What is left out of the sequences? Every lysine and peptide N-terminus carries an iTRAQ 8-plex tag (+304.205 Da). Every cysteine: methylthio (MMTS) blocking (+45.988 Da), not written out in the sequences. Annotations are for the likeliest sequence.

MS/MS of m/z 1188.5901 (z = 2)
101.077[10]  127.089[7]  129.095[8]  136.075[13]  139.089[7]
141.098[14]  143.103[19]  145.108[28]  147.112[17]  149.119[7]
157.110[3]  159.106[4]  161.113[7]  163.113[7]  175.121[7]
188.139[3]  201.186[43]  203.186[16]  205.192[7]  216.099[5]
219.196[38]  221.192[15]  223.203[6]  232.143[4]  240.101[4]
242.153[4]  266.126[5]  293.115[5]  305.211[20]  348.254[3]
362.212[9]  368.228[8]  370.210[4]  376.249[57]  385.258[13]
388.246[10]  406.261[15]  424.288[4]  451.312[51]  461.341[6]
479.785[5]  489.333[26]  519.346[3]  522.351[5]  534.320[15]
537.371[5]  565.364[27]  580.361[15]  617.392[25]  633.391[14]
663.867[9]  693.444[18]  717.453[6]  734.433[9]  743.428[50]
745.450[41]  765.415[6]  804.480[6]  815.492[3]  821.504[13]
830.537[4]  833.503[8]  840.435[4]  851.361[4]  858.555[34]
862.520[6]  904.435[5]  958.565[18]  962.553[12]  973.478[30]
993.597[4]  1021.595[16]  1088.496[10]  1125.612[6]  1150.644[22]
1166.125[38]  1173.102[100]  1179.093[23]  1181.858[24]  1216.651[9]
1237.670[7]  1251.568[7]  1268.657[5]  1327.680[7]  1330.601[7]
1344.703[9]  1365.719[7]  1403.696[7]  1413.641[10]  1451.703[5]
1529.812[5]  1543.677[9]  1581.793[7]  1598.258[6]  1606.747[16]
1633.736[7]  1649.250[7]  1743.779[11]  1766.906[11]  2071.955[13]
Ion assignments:
whole tag: 305.211
b2: 534.320
b1: 406.261
b3: 633.391
immonium Y: 136.075
b6: 962.553
y15: 1743.779
y10: 1088.496
y13: 1543.677
b4: 734.433
b5: 833.503
y1: 175.121
y11: 1251.568
b7: 1125.612
b5-H2O: 815.492
Peptide candidates:
#1 TQVTVEYYNDNGAM(ox)VPVR (prob. 0.80)
#2 TQVTVEYYDNNGAM(ox)VPVR (prob. 0.05)
Neutral mass: 2375.166 Da

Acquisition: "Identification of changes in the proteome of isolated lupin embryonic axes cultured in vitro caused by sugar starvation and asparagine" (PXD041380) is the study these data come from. Organisms in this study: Lupinus albus and Lupinus mutabilis. The study asks how sugar starvation and asparagine feeding change the proteome of lupin embryonic axes, with a focus on lipid breakdown, peroxisomes and autophagy. Embryonic axes of white lupin and Andean lupin were isolated from imbibed seeds and cultured for 96 h in the dark on Heller medium with or without 60 mM sucrose, each with or without 35 mM asparagine. Proteins were compared by multiplexed iTRAQ labelling in three independent experiments. Conditions of this sample: material: embryonic axes; time: 96 h in vitro culture; medium: Heller medium. For digestion, trypsin was used. Acquisition instrument: Q Exactive.